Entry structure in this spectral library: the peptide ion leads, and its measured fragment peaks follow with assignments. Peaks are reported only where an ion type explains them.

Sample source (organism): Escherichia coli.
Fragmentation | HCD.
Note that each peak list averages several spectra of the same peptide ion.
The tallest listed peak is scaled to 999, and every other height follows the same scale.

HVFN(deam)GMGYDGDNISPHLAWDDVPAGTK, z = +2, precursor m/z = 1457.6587
110.072 [156] (imm. H)
129.102 [28] (y1-H2O)
209.139 [257] (a2)
237.134 [379] (b2)
305.181 [69] (y3)
327.166 [52] (int(PAGT))
366.192 [199] (b3-H2O)
376.217 [39] (y4)
384.202 [128] (b3)
455.260 [77] (y5-H2O)
473.271 [999] (y5)
499.229 [567] (b4)
554.328 [31] (y6-H2O)
556.248 [36] (b5)
572.339 [338] (y6)
687.381 [170] (y7)
744.304 [26] (b7)
802.393 [116] (y8)
907.369 [48] (b8)
988.473 [132] (y9)
1022.402 [223] (b9)
1059.509 [188] (y10)
1194.451 [115] (b11)
1200.044 [31] (y23-NH3²⁺)
1208.564 [62] (y23²⁺)
1308.487 [34] (b12)
1331.084 [50] (y25-NH3²⁺)
1339.612 [32] (y25²⁺)
1389.651 [71] (y13-NH3)
1406.705 [188] (y13)
1407.707 [224] (y13+i)
1421.598 [97] (b13)
1422.578 [95] (b13+i)
1449.148 [318] (prec-NH3²⁺)
1490.595 [41] (b14-H2O)
1491.592 [48] (b14-NH3)
1493.742 [101] (y14)
1494.734 [126] (y14+i)
1508.615 [85] (b14)
1509.610 [113] (b14+i)
1510.595 [46] (b14+2i)
1720.861 [66] (y16)
1721.868 [104] (y16+i)
1722.848 [38] (y16+2i)
1742.738 [27] (b16)
1743.718 [38] (b16+i)
1855.818 [28] (b17)
1856.816 [62] (b17+i)
1892.923 [82] (y18)
1893.910 [133] (y18+i)
2416.088 [30] (y23)
Certainty: firm

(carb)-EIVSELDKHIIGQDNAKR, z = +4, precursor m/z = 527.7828
145.061 [319] (a1)
158.093 [29] (y1-NH3)
159.114 [87] (int(VS-CO))
169.098 [49] (int(VS-H2O))
171.114 [41] (int(IG))
173.057 [999] (b1)
175.120 [335] (y1)
185.166 [293] (int(IV-CO))
187.108 [89] (int(VS))
189.088 [186] (int(SE-CO))
199.072 [42] (int(SE-H2O))
200.140 [43] (int(AK))
201.124 [117] (int(LD-CO))
213.161 [155] (int(IV))
215.140 [339] (int(EL-CO))
217.083 [235] (int(SE))
223.156 [55] (int(HI-CO))
225.124 [32] (int(EL-H2O))
229.119 [53] (int(LD))
243.135 [53] (int(EL))
244.130 [112] (int(DK))
244.651 [39] (y4²⁺)
251.151 [79] (int(HI))
258.146 [68] (a2)
286.141 [302] (b2)
300.194 [54] (int(IVS))
303.215 [41] (y2)
374.252 [53] (y3)
394.706 [117] (y7²⁺)
445.194 [37] (int(SELD))
451.247 [132] (y8²⁺)
488.297 [178] (y4)
494.274 [48] (int(LDKH))
503.287 [91] (y13³⁺)
507.790 [53] (y9²⁺)
546.299 [63] (y14³⁺)
575.310 [409] (y15³⁺)
603.324 [152] (y5)
608.333 [115] (y16³⁺)
640.370 [161] (y11²⁺)
697.882 [161] (y12²⁺)
731.383 [84] (y6)
754.424 [226] (y13²⁺)
771.373 [84] (y7-NH3)
788.404 [697] (y7)
818.945 [101] (y14²⁺)
853.952 [49] (y15-NH3²⁺)
862.462 [410] (y15²⁺)
901.488 [423] (y8)
1014.573 [161] (y9)
1151.632 [110] (y10)
Certainty: firm